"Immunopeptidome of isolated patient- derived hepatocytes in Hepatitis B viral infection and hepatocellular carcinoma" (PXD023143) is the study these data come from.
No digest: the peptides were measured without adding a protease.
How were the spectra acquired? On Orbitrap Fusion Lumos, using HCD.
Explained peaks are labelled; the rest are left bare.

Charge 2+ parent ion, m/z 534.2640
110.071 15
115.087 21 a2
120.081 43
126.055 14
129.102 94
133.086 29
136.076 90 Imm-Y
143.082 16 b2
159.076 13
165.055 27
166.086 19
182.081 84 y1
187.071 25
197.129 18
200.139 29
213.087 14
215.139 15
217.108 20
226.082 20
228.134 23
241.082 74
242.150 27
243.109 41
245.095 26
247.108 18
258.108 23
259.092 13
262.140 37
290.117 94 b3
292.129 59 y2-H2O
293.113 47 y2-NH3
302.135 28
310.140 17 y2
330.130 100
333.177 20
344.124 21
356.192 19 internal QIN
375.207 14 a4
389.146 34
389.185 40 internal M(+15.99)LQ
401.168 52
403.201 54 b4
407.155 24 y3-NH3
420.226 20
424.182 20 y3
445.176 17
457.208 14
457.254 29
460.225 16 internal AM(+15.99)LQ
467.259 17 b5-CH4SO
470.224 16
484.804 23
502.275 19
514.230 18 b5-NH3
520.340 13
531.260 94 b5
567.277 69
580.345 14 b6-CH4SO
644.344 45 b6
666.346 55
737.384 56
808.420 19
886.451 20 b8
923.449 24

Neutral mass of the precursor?
The expression (m/z − 1.00728) × 2 evaluates to 1066.513 Da.

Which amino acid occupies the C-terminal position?
Tyrosine, Y.

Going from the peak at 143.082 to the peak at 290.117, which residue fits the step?
The gap comes to 147.035. The residue that fits is methionine (M) with oxidation, residue mass 147.035.

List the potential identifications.
AAM(+15.99)LQINQY - confident, 99%

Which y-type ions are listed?
y1, y2 and y3.

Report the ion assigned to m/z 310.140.
The signal at m/z 310.140 is annotated y2: the last 2 residues (QY), charge 1+.